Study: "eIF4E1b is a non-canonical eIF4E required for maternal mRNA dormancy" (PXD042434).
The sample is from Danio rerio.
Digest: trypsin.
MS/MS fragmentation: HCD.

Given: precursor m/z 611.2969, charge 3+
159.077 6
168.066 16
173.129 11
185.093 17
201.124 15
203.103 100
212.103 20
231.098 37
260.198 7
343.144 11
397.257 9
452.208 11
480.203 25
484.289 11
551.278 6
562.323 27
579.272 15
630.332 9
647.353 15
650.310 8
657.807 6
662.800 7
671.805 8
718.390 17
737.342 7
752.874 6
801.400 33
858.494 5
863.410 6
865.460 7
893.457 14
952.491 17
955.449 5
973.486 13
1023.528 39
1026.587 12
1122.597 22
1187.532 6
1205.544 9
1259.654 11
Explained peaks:
260.198 → y2+ +IK
397.257 → y3+ +H
484.289 → y4+ +S
647.353 → y5+ +Y
718.390 → y6+ +A
865.460 → y7+ +F
952.491 → y8+ +S
1023.528 → y9+ +A
1122.597 → y10+ +V
1259.654 → y11+ +H
630.332 → y11++
752.874 → y13++ +NM
801.400 → y14++ +P
231.098 → b2+ +TE
203.103 → a2+
159.077 → int AS
212.103 → int PN
343.144 → int PNM
480.203 → int PNMH
579.272 → int PNMHV
650.310 → int PNMHVA
First choice: TEPNMHVASFAYSHIK
Match probability: 0.99
Modifications: none
Chemical formula: C82H122N22O24S
Monoisotopic mass: 1830.8723 Da
Mass error: -1.9 ppm
Explained intensity: 68%
Cleavages seen: 12 of 15
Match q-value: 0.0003
Stretches of unproven order: T1-E2, N4-M5, I15-K16